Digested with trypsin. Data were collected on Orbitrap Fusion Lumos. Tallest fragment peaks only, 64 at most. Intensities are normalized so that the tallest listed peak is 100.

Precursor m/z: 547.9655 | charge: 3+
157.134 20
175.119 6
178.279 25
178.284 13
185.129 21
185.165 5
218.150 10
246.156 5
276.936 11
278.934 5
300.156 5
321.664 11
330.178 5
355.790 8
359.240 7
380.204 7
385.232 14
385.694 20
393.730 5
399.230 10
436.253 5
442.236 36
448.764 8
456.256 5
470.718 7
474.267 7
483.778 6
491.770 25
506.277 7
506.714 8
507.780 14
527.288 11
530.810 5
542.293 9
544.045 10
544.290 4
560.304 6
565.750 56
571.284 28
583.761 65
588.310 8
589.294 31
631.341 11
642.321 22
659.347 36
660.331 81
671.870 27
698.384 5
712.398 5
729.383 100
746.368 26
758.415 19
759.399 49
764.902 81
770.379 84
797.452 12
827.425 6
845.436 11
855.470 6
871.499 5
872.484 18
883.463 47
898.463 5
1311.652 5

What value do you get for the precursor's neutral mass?
Neutral mass = 3 × (m/z − 1.00728) = 1640.875 Da.

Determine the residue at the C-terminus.
That is lysine (K).

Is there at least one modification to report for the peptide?
The answer is no.

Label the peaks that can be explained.
- 218.15: y2 +AK
- 560.30: y5 +NVE
- 631.34: y6 +A
- 746.37: y7 +D
- 845.44: y8 +V
- 671.87: y12 2+
- 729.38: y13 2+ +D
- 764.90: y14 2+ +A
- 185.13: b2 +IA
- 300.16: b3 +D
- 698.38: b6 +LRE
- 797.45: b7 +V
- 399.23: b7 2+
- 448.76: b8 2+ +V
- 506.28: b9 2+ +D
- 827.43: y8-H2O
- 157.13: a2
- 542.29: prec-NH3 3+
- 456.26: int ADLR

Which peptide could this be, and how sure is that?
1) IADLREVVDANVEAK, probability 99%